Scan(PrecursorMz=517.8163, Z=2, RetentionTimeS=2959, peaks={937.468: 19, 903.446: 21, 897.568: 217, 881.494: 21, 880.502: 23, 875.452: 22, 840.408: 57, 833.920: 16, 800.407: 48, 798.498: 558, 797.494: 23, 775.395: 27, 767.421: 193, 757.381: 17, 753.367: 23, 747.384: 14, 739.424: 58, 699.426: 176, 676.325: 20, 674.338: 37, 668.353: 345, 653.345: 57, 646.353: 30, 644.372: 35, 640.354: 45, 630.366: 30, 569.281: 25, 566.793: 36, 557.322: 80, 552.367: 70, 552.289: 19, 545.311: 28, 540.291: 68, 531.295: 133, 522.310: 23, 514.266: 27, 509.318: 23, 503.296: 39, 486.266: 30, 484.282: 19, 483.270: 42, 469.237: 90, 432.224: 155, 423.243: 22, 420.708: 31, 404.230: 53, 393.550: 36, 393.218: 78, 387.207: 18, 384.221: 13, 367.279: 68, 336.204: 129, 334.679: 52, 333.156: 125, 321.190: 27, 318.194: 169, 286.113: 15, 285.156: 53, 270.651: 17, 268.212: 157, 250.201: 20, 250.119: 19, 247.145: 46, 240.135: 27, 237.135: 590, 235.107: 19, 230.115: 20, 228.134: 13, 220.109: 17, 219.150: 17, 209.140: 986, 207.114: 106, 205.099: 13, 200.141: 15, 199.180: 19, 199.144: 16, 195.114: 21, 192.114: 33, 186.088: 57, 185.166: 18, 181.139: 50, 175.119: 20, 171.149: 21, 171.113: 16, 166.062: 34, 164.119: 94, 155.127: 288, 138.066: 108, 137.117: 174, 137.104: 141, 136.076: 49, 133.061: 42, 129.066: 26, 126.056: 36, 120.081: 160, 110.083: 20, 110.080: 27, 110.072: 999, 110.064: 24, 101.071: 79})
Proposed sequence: HVVFGQVIK(+8)
Certainty: 99%
Modifications: a heavy SILAC label on K9
Molecular formula: C43[13C]6H79N11[15N]2O11
Bonds covered: 8 of 8
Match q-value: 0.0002
Protein: Peptidyl-prolyl cis-trans isomerase D (PPID, Q08752)
Observed mass: 1033.618 Da
Residues whose order the peaks leave open: none
Identified fragments: 110.072 [immonium H]; 209.140 [a2+]; 237.135 [b2+]; 798.498 [y7+]; 668.353 [b6+]; 155.127 [y1+]; 897.568 [y8+]; 767.421 [b7+]; 699.426 [y6+]; 137.117 [y1-H2O+]; 318.194 [b3-H2O+]; 120.081 [immonium F]; 268.212 [y2+]; 432.224 [internal-VFGQ]; 336.204 [b3+]; 333.156 [internal-FGQ]; 101.071 [immonium Q]; 552.367 [y5+]; 367.279 [y3+]; 540.291 [b5+]; 739.424 [a7+]; 186.088 [internal-GQ]; 285.156 [internal-GQV]; 334.679 [b6++]; 247.145 [internal-VF]; 640.354 [a6+]; 483.270 [b4+]; 880.502 [b8+]; 171.149 [internal-VV-CO]; 250.201 [y2-H2O+]; 270.651 [b5++]; 219.150 [internal-VF-CO]; 199.144 [internal-VV]; 200.141 [internal-QV-CO]; 228.134 [internal-QV]; 205.099 [internal-FG]

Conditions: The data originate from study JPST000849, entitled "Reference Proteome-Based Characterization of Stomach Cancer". Derived from Homo sapiens. Sample details: strain: SNU-1; material: cells; health: stomach cancer; fraction: fraction 7. The proteins underwent trypsin digestion. Measured on Q Exactive (HCD).